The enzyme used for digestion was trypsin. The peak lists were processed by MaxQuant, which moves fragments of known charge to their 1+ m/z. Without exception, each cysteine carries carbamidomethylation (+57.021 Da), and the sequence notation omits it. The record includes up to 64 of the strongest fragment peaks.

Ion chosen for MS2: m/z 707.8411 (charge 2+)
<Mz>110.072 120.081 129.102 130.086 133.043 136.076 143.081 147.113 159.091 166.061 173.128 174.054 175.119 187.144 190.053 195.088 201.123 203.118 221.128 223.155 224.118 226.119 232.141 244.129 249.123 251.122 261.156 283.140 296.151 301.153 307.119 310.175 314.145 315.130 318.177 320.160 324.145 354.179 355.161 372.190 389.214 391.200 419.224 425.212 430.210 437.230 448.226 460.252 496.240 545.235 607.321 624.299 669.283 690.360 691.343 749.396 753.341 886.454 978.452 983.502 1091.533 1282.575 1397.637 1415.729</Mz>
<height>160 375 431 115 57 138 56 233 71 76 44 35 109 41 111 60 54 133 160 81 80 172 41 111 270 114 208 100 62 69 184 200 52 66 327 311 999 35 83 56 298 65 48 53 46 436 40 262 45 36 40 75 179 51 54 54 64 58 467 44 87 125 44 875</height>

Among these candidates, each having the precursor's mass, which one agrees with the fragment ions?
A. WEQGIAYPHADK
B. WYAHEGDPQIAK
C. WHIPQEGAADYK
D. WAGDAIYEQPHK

Candidate C, WHIPQEGAADYK. Matched fragment ions of the b and y series: 1 for A, 1 for B, 9 for C and 1 for D.

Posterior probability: 99%
Fragment assignments:
- y1, 147.11
- y2, 310.18
- y4, 496.24
- y6, 624.30
- y7, 753.34
- y9, 978.45
- y10, 1091.53
- b2, 324.15
- b3, 437.23
- y1-H2O, 129.10
- y1-NH3, 130.09
- a2, 296.15
- internal QEG, 315.13
- internal PQE, 355.16
- immonium H, 110.07
- immonium Y, 136.08
- immonium W, 159.09